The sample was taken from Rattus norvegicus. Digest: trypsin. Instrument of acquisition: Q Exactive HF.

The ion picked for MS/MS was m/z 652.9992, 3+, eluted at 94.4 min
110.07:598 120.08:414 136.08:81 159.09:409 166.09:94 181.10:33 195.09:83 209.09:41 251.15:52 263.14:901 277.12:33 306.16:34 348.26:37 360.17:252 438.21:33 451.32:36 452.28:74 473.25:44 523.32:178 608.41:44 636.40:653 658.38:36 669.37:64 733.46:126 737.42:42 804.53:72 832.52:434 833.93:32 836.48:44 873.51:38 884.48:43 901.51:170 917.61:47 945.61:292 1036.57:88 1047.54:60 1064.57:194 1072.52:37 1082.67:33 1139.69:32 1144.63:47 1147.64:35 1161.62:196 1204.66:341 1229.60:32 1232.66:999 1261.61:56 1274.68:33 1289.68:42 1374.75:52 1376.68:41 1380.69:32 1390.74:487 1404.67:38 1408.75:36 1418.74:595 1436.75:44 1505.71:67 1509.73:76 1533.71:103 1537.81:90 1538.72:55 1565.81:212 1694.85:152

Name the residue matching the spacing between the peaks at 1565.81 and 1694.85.
That is a gap of 129.04, so it matches glutamate (E) (residue mass 129.04).

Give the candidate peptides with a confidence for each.
(tmtpro)-DRVPEYPAWFEPF
Estimated confidence: 99%

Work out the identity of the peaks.
y1: 166.09
y2: 263.14
b5: 901.51
b6: 1064.57
b7: 1161.62
b8: 1232.66
b9: 1418.74
b10: 1565.81
b11: 1694.85
b3-NH3: 658.38
b5-NH3: 884.48
b6-NH3: 1047.54
a5: 873.51
a6: 1036.57
a8: 1204.66
a9: 1390.74
a10: 1537.81
int(FE): 277.12
imm(F): 120.08
imm(Y): 136.08
imm(W): 159.09

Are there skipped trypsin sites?
1; cleavage was missed after R2.

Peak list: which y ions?
y1 and y2.

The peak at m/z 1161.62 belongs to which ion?
What appears at m/z 1161.62 is b7, namely the first 7 residues (DRVPEYP), charge 1+.